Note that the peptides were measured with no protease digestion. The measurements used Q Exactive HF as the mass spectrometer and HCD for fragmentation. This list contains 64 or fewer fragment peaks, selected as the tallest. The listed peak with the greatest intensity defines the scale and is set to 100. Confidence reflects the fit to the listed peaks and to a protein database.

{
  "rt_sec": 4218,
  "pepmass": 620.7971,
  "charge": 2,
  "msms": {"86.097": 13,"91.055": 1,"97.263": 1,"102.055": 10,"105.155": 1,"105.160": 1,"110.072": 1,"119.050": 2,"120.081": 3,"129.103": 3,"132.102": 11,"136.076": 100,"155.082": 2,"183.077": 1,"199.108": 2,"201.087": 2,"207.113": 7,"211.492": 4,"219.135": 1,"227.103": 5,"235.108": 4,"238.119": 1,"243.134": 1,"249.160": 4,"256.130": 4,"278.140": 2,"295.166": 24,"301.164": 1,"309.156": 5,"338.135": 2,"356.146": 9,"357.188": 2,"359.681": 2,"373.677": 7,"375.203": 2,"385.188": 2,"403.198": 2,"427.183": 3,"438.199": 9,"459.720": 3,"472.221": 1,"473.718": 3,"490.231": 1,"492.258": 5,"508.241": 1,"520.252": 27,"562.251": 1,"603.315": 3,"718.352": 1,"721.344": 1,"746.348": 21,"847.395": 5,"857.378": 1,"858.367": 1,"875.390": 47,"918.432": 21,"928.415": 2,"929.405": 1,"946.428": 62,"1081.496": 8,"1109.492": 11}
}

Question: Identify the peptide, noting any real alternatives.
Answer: REAYPEEAYI (confidence 99%)

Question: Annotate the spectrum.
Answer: 132.102 -> y1 +I, 295.166 -> y2 +Y, 721.344 -> y6, 357.188 -> b3 +REA, 520.252 -> b4 +Y, 309.156 -> b5^2 +P, 746.348 -> b6 +E, 373.677 -> b6^2, 875.390 -> b7 +E, 438.199 -> b7^2, 946.428 -> b8 +A, 473.718 -> b8^2, 1109.492 -> b9 +Y, 857.378 -> b7-H2O, 858.367 -> b7-NH3, 928.415 -> b8-H2O, 929.405 -> b8-NH3, 492.258 -> a4, 718.352 -> a6, 847.395 -> a7, 918.432 -> a8, 1081.496 -> a9, 183.077 -> internal-EA-H2O, 199.108 -> internal-PE-CO, 201.087 -> internal-EA, 207.113 -> internal-AY-CO, 227.103 -> internal-PE, 235.108 -> internal-AY, 338.135 -> internal-PEE-H2O, 356.146 -> internal-PEE, 427.183 -> internal-PEEA, 86.097 -> imm. L/I, 102.055 -> imm. E, 136.076 -> imm. Y